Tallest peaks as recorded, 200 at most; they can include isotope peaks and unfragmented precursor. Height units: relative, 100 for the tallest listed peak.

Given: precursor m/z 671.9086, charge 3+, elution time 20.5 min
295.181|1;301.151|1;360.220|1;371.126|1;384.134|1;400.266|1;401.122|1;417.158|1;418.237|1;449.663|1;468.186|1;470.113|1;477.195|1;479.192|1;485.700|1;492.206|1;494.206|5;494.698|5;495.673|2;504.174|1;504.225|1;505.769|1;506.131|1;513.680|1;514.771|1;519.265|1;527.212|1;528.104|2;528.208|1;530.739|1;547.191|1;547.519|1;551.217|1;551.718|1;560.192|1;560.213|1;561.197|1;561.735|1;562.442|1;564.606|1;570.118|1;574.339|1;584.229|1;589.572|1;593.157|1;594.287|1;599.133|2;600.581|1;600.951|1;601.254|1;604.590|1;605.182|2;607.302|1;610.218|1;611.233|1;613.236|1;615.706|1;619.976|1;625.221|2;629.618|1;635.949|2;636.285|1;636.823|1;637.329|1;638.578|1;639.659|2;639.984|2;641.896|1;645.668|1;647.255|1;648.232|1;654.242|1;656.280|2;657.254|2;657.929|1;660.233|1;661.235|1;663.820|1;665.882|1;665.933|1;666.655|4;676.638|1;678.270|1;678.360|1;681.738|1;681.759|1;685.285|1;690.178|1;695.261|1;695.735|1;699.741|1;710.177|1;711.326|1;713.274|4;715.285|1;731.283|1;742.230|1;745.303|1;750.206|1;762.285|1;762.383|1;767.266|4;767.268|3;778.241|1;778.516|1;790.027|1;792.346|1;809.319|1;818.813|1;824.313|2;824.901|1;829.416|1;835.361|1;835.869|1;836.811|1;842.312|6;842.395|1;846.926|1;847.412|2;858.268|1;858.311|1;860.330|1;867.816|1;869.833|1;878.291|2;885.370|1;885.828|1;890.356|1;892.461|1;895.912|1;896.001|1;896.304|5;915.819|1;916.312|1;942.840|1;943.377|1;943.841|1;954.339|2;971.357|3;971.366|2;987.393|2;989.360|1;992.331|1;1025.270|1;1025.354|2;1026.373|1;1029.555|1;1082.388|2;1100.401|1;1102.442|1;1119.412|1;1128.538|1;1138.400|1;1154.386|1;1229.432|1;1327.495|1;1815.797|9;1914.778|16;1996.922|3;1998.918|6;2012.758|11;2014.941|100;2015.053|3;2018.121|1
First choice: EDDGKGEEEEEDY(+79.97)FDK (fairly confident)
PTMs: phosphorylation on Y13; Share of listed intensity explained: 11%; Cleavages seen: 7 of 15; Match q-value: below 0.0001; Protein: Zinc finger protein 106 (ZNF106, Q9H2Y7); Protein positions: 54-69; Precursor neutral mass: 2012.704 Da
Explained peaks: 842.312 [b(8)-H2O], 896.304 [y(6)], 713.274 [b(7)-H2O], 767.266 [y(5)], 971.357 [b(9)-H2O], 1025.354 [y(7)], 878.291 [y(6)-H2O], 384.134 [y(5)++], 860.330 [b(8)], 615.706 [b(11)-NH3++], 504.174 [y(7)-H2O++], 681.738 [b(12)++], 731.283 [b(7)], 1154.386 [y(8)], 584.229 [b(6)-H2O], 818.813 [y(13)-H2O++], 527.212 [b(5)-H2O], 1229.432 [b(11)-H2O], 989.360 [b(9)], 942.840 [y(15)++], 1100.401 [b(10)-H2O]

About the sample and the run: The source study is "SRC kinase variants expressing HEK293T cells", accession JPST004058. The sample is from Homo sapiens. Conditions of this sample: strain: HEK293T; material: cell lysate; extract: TiO2 phosphopeptide enrichment. The protease here was trypsin.